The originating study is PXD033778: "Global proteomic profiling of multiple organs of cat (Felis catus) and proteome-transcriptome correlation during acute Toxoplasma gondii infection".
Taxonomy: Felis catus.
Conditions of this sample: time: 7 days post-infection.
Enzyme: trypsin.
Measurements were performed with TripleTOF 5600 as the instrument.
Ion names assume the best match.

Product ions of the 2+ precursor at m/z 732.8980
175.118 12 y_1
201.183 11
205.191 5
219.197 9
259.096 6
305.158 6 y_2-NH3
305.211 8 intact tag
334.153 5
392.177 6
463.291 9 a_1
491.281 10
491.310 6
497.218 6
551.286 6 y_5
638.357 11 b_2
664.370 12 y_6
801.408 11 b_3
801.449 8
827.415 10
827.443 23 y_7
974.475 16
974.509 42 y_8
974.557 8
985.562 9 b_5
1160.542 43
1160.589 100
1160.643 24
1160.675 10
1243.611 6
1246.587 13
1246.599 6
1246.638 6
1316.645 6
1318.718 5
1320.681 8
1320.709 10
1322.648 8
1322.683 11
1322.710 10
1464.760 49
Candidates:
1) (+304.21)-WFYIASAFR: 99%
Mods: an iTRAQ 8-plex tag on the N-terminus | Precursor mass error: -3.7 ppm | Backbone bonds with an ion: 6 of 8 | Neutral mass: 1463.781 Da | Stretches of unproven order: S6-F8